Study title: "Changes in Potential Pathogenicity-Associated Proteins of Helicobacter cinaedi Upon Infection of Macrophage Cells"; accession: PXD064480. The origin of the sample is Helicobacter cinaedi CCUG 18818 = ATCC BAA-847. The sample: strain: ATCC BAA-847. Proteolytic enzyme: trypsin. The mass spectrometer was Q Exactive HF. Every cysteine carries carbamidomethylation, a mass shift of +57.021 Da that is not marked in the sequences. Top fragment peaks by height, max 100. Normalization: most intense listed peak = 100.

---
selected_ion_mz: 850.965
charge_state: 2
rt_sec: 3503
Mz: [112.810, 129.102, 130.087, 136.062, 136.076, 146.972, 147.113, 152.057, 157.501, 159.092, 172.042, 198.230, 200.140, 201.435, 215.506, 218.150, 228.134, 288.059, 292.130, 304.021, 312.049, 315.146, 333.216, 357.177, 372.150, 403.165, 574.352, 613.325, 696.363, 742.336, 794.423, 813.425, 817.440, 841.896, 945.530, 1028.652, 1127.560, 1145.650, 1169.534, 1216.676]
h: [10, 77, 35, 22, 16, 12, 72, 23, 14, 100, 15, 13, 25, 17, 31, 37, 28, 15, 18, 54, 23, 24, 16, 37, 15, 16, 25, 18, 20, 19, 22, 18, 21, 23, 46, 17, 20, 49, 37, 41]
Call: INEQASIKQDIQSVK [0.99]
Modifications: none | Formula: C72H125N21O26 | Calculated monoisotopic mass: 1699.9105 Da | Protein match: Uncharacterized protein (HCBAA847_2127, A0AAI8QI24) | Observed mass: 1699.915 Da | Stretches of unproven order: S6-I7, Q9-D10, I11-Q12, S13-V14
Fragment annotation:
y1-H2O 129.102
y1-NH3 130.087
y1 147.113
a2 200.140
b2 228.134
y3 333.216
b3 357.177
int(NEQ) 372.150
y5 574.352
y14++ 794.423
y7 817.440
y8 945.530
b10 1127.560
y10 1145.650
y11 1216.676